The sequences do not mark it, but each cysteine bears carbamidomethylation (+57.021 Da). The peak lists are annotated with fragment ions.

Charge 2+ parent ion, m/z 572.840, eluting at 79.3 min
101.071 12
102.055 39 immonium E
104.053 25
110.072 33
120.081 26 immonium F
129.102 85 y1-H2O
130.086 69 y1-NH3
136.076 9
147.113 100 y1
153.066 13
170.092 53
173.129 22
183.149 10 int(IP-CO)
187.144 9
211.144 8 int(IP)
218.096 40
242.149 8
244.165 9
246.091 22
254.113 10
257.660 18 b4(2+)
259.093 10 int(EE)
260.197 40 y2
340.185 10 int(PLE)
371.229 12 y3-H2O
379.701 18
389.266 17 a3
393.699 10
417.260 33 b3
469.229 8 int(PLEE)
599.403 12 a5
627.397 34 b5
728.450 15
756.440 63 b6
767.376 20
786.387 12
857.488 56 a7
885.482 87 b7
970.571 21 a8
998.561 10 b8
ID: RFIPLEELK
Certainty: very strong
Molecular formula: C54H89N13O14
Matched intensity: 69%
Protein match: Thymocyte nuclear protein 1 (Thyn1, Q91YJ3)
Taxon: Mus musculus
Measured neutral mass: 1143.665 Da

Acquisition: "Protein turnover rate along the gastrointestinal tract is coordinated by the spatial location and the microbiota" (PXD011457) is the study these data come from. Sample from Mus musculus. Proteins were proteolysed with trypsin. Fragmented using HCD.